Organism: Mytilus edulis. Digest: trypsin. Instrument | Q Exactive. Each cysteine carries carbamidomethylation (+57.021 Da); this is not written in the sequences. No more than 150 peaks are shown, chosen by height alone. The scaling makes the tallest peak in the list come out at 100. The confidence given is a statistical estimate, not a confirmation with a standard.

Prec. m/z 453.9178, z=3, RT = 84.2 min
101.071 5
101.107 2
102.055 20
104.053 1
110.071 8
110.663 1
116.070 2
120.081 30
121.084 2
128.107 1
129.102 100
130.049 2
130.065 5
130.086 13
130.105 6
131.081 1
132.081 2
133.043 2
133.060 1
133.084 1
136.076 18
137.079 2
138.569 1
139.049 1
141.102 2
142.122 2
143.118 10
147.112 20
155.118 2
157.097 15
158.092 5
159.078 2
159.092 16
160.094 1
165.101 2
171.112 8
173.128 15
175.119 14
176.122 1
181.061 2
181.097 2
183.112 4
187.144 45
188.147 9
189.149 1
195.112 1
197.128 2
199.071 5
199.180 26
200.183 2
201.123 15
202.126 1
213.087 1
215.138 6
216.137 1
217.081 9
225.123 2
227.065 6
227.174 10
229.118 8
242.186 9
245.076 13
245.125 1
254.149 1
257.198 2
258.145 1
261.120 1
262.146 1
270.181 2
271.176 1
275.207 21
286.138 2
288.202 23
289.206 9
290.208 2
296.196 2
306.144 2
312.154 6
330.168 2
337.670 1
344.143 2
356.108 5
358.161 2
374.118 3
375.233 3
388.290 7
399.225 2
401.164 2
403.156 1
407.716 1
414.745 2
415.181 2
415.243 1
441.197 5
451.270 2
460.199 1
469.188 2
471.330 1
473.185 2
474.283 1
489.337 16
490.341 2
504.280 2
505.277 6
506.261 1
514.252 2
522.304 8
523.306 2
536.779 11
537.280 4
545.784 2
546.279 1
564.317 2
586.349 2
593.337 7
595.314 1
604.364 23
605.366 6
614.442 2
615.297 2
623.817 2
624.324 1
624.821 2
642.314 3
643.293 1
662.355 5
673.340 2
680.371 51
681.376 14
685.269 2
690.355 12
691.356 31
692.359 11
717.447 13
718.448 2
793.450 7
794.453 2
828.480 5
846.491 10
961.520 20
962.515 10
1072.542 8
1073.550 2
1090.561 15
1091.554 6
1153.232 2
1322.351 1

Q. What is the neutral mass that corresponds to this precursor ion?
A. Take the m/z, subtract 1.00728, multiply what remains by 3, and you get 1358.732 Da.

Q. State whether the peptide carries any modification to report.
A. No reportable modification.

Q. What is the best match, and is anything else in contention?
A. {"LGVEDELDTLKK": "99%"}

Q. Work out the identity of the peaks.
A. imm. K 101.107 | imm. E 102.055 | y1-H2O 129.102 | y1-NH3 130.086 | a2 143.118 | y1 147.112 | b2 171.112 | a3 242.186 | y2-H2O 257.198 | b3 270.181 | y2 275.207 | internal GVE 286.138 | internal LDT-H2O 312.154 | internal LDT 330.168 | internal VED 344.143 | internal EDE-H2O 356.108 | internal DEL 358.161 | internal EDE 374.118 | y3 388.290 | b4 399.225 | internal GVED 401.164 | y7-H2O^2+ 414.745 | y7-H2O^2+ 13C 415.243 | y4-H2O 471.330 | internal VEDE 473.185 | y4 489.337 | y4 13C 490.341 | b5 514.252 | y9-H2O^2+ 536.779 | y9-H2O^2+ 13C 537.280 | y9^2+ 545.784 | y5-H2O 586.349 | y10^2+ 595.314 | y5 604.364 | y5 13C 605.366 | a6 615.297 | b6 643.293 | prec^2+ 680.371 | y6 717.447 | y6 13C 718.448 | y7-H2O 828.480 | y7 846.491 | y8 961.520 | y8 13C 962.515 | y9-H2O 1072.542 | y9-H2O 13C 1073.550 | y9 1090.561

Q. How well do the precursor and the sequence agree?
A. Calculated m/z 453.9170 implies an error of +1.7 ppm.

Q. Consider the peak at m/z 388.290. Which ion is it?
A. It is y3 at m/z 388.290: the last 3 residues (LKK), charge 1+.